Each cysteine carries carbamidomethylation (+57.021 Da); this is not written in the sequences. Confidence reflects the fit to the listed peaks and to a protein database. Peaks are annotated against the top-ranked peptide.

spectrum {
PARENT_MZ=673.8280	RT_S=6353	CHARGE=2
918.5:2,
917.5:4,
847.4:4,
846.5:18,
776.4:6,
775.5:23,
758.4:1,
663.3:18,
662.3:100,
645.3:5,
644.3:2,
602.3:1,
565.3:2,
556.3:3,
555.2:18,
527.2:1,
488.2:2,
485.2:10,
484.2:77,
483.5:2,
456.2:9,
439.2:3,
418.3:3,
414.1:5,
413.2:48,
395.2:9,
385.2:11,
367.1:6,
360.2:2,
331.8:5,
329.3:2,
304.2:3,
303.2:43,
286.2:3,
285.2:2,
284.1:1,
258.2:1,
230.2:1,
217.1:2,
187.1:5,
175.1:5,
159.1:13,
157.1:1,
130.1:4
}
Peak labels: 159.1 -> W immonium, 175.1 -> y1, 286.2 -> y2-17, 303.2 -> y2, 331.8 -> y5^2+, 413.2 -> b3-17, 414.1 -> b3-17 iso1, 418.3 -> y3, 484.2 -> b4-17, 485.2 -> b4-17 iso1, 555.2 -> b5-17, 556.3 -> b5-17 iso1, 565.3 -> y4, 645.3 -> y5-17, 662.3 -> y5, 663.3 -> y5 iso1, 775.5 -> y6, 776.4 -> y6 iso1, 846.5 -> y7, 847.4 -> y7 iso1, 917.5 -> y8, 918.5 -> y8 iso1
Proposed peptide: QDWAALPFDQR - 0.99
Modified residues: none
Elemental formula: C61H87N17O18
Mass error: -0.0 ppm
Cleavages seen: 8 of 10
From protein: L-glutamate gamma-semialdehyde dehydrogenase (rocA, I7GET1)
Taxon: Mycolicibacterium smegmatis
Precursor neutral mass: 1345.641 Da

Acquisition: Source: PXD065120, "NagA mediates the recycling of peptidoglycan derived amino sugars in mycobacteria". Sample origin: Mycolicibacterium smegmatis. Proteolysis: trypsin. The instrument in this experiment was Orbitrap Fusion. Expect fragment mass errors of up to 0.5 m/z.